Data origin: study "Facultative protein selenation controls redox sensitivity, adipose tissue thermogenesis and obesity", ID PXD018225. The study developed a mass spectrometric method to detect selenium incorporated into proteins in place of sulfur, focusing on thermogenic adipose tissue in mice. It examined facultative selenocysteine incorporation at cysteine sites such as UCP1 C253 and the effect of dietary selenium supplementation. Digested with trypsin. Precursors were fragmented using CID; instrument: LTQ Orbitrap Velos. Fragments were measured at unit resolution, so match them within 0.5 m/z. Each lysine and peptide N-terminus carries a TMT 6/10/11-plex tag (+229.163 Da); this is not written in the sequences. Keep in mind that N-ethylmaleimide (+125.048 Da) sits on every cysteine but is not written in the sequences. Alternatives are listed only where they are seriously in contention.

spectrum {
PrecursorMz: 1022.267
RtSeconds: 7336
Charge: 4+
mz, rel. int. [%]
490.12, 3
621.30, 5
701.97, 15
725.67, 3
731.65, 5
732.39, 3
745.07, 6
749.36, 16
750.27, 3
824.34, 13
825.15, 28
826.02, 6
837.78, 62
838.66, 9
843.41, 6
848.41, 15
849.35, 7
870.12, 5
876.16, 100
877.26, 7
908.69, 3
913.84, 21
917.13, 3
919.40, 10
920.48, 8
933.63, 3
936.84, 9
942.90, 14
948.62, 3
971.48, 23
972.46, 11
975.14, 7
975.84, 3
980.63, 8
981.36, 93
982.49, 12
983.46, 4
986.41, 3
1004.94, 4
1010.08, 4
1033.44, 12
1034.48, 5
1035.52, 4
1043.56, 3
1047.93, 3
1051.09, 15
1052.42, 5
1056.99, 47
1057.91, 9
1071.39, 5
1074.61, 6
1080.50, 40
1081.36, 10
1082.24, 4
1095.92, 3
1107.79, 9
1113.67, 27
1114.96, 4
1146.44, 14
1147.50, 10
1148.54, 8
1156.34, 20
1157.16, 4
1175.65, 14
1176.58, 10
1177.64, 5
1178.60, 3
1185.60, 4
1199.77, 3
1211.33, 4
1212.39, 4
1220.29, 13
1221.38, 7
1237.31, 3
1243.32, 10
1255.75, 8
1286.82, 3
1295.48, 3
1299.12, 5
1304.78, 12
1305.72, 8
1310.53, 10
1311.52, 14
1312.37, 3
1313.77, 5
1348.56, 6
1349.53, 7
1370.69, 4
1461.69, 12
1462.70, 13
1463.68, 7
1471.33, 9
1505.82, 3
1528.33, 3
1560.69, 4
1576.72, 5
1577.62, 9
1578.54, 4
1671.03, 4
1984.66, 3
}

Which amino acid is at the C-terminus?
The residue is arginine (R).

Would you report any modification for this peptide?
The answer is no.

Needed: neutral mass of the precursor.
Neutral mass = 4 × (m/z − 1.00728) = 4085.039 Da.

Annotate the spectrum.
621.30 = y5+ | 749.36 = y6+ | 848.41 = y7+ | 919.40 = y8+ | 1033.44 = y9+ | 1146.44 = y10+ | 1348.56 = y12+ | 1461.69 = y13+ | 1576.72 = y14+ | 1220.29 = y21++ | 971.48 = y23+++ | 824.34 = b10++ | 1255.75 = b17++ | 837.78 = b17+++ | 876.16 = b18+++ | 1056.99 = b23+++ | 1080.50 = b24+++ | 732.39 = y6-NH3+ | 1175.65 = b8+ or y20-H2O++ | 1304.78 = b30+++ or b18-NH3++ | 750.27 = y6+ M+1 | 849.35 = y7+ M+1 | 1034.48 = y9+ M+1 | 1147.50 = y10+ M+1

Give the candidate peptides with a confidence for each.
GLATFCLDKDALRDEYDDLSDLNAVQMESVR
P(correct): 0.99